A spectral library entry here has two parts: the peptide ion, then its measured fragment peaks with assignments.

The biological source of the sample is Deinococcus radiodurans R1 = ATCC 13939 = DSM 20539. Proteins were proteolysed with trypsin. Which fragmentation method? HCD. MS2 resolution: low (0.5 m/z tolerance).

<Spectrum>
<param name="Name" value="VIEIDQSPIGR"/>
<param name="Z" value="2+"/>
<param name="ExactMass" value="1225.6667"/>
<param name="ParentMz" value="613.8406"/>
<mass_to_charge>129.24 130.21 147.09 159.14 175.14 183.17 185.22 187.23 213.23 215.20 228.94 232.08 243.19 307.21 329.24 330.30 342.22 371.24 416.30 425.34 442.41 454.28 477.00 529.36 555.42 569.66 596.37 604.93 640.40 657.46 738.74 772.58 773.52 885.62 886.49 968.65 996.70 1000.74 1014.70 1015.76</mass_to_charge>
<i>87 15 17 15 13 13 100 26 68 20 13 25 24 20 25 13 32 18 14 16 37 14 19 22 17 16 13 13 16 53 16 74 17 83 19 25 18 30 92 32</i>
<annotation>"" "" "" "" "y1" "" "a2" "" "b2" "y2-NH3" "" "y2" "" "" "y6++" "" "b3" "" "" "y4-NH3" "y4" "" "" "y5" "" "" "" "precursor-H2O++" "y6-NH3" "y6" "" "y7" "y7 13C" "y8" "y8 13C" "" "" "" "y9" "y9 13C"</annotation>
</Spectrum>
Estimated confidence: near certain

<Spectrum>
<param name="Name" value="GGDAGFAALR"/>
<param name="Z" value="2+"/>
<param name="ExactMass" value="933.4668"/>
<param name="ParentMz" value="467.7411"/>
<mass_to_charge>115.15 120.19 129.21 130.13 136.14 137.16 147.21 158.09 159.12 175.22 185.24 187.23 199.16 227.20 230.13 244.06 249.28 250.28 271.30 273.29 277.18 288.23 301.19 313.08 331.28 359.28 430.34 431.39 449.28 450.44 544.47 545.36 577.46 634.51 635.41 657.47 658.43 705.60 706.48 820.57</mass_to_charge>
<i>12 15 7 8 26 7 7 11 11 24 6 8 13 10 39 9 20 6 11 11 7 7 7 6 7 15 55 11 7 8 19 9 23 100 7 18 8 21 13 7</i>
<annotation>"b2" "imm(F)" "" "" "" "" "" "y1-NH3" "" "y1" "" "" "" "" "b3" "" "" "" "y2-NH3" "a4" "" "y2" "b4" "" "" "y3" "y4" "y4 13C" "" "" "" "" "y5" "y6" "y6 13C" "" "" "y7" "" "y8"</annotation>
</Spectrum>
Estimated confidence: near certain